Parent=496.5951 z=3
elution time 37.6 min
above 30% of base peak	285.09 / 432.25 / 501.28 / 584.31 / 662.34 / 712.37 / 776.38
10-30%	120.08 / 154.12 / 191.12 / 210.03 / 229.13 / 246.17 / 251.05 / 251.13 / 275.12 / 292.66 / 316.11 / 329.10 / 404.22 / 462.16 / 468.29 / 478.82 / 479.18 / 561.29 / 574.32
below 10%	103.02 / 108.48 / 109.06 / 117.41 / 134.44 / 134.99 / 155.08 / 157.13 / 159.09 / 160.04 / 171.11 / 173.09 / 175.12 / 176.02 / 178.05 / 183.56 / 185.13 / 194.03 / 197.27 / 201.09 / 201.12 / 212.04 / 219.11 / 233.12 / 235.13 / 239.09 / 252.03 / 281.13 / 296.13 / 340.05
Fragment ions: y1 at 175.12; y4 at 432.25; y5 at 561.29; y6 at 662.34; b2 at 201.09; b3 at 316.11; a2 at 173.09
Call: AEDIVAINTESAVR [99%]
Mass error: +0.5 ppm
Measured neutral mass: 1486.763 Da
Order not shown by the fragments: A1-E2, I4-N8, S11-V13

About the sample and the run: The digestion used trypsin. Data were collected on Q Exactive.